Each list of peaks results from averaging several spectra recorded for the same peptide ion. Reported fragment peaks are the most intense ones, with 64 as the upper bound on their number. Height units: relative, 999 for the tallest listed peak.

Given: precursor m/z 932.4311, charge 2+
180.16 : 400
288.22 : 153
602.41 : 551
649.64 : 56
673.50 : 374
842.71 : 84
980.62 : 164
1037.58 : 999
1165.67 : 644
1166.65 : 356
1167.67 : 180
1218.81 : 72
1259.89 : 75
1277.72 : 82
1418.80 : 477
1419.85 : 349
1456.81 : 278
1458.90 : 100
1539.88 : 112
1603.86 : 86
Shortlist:
#1 LM[Oxidation]M[Oxidation]YQQGC[Carbamidomethyl]FAGGTVLR (near certain)
Modifications: oxidation on M2, oxidation on M3 and carbamidomethylation on C8
Molecular formula: C79H126N22O24S3
Monoisotopic mass: 1862.8477 Da
Matched intensity: 64%
Bond coverage: 8 of 15
Order taken from the database: L1-M2, Y4-Q5, C8-F9, G11-V14, L15-R16
Assignments: 1037.58 -> y10; 1165.67 -> y11; 602.41 -> y6; 673.50 -> y7; 1166.65 -> y11 M+1; 1456.81 -> y13; 980.62 -> y9; 288.22 -> y2; 1603.86 -> y14

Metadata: The specimen is from Zea mays. Fragmentation was done with HCD. Expect fragment mass errors of up to 0.5 m/z.